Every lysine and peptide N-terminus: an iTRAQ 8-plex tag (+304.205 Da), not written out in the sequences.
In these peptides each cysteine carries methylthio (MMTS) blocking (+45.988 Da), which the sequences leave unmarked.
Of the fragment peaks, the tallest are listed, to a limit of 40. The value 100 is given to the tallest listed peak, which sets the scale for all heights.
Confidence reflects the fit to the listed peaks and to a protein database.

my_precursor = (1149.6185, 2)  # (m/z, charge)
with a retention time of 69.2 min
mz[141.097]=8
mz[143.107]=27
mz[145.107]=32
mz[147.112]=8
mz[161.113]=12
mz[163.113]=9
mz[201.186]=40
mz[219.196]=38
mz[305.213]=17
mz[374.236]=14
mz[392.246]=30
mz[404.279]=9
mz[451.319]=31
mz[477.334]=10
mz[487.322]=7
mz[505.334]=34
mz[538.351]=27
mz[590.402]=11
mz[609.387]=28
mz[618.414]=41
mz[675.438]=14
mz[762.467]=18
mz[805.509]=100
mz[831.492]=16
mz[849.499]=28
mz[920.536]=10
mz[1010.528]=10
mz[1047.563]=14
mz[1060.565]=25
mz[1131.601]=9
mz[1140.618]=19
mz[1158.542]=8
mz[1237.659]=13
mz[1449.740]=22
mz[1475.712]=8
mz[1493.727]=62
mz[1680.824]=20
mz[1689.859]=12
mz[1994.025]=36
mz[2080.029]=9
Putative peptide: SLLGSSPDSTEDPVASK 99%
Formula: C84[13C]14H164N24[15N]2O36
Theoretical neutral mass: 2297.2212 Da
Precursor error: +0.5 ppm
Intensity explained: 64%
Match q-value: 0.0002
Protein: Cleft lip and palate transmembrane protein (Lalb_Chr12g0202711, A0A6A4PMI2)
Protein positions: 173-189
Ions assigned: 451.32 y1; 538.35 y2; 609.39 y3; 805.51 y5; 920.54 y6; 1237.66 y9; 1449.74 y11; 1680.82 y14; 392.25 b1; 505.33 b2; 618.41 b3; 675.44 b4; 762.47 b5; 849.50 b6; 1493.73 b12; 1689.86 b14; 487.32 b2-18; 831.49 b6-18; 1475.71 b12-18; 477.33 a2; 1140.62 precursor-18^2; 305.21 whole tag

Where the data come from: Organisms in this study: Lupinus albus and Lupinus mutabilis. Sample details: material: embryonic axes; time: 96 h in vitro culture; medium: Heller medium. Proteolysis was carried out with trypsin. MS instrument: Q Exactive.